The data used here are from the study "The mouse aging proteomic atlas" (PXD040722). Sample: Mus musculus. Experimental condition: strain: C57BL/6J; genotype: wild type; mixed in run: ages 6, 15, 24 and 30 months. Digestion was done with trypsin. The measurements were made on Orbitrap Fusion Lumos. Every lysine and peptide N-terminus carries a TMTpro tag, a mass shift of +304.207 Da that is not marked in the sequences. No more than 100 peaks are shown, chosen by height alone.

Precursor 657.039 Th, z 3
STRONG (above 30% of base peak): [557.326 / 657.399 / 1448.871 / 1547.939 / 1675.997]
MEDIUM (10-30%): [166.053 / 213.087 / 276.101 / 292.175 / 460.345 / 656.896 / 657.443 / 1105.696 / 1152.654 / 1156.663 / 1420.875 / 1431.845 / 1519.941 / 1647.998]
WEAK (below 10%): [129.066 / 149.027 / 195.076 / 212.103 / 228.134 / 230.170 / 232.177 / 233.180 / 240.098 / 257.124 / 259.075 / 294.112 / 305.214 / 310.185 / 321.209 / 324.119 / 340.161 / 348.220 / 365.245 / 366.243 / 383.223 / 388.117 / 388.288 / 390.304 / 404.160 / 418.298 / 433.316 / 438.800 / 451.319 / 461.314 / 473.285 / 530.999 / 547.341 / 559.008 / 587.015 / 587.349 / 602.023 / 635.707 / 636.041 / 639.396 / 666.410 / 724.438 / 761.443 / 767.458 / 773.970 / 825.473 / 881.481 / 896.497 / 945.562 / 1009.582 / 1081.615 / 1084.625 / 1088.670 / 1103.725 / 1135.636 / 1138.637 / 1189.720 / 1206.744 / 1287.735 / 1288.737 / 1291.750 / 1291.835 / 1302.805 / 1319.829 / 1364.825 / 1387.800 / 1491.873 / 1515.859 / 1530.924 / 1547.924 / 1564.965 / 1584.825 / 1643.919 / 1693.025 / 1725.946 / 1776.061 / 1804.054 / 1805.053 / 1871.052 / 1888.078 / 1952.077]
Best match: RKPDTIEVQQM[+15.9949]
P(correct): 0.99
Molecular formula: C72[13C]14H147N19[15N]4O26S
Calculated monoisotopic mass: 1968.0959 Da
Intensity explained: 42%
Bonds covered: 8 of 10
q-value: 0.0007
Neutral mass: 1968.095 Da
Order not shown by the fragments: K2-D4
Peaks accounted for:
166.053  y1
294.112  y2
461.314  b1
1105.696  b4
1206.744  b5
1319.829  b6
1448.871  b7
1547.939  b8
1675.997  b9
1804.054  b10
276.101  y2-H2O
404.160  y3-H2O
438.800  b2-NH3(2+)
1088.670  b4-NH3
1189.720  b5-NH3
1302.805  b6-NH3
1431.845  b7-NH3
1530.924  b8-NH3
433.316  a1
1291.835  a6
1420.875  a7
1519.941  a8
1647.998  a9
1776.061  a10
635.707  prec-CH4SO(3+)
305.214  cleaved tag
636.041  prec-CH4SO(3+) M+1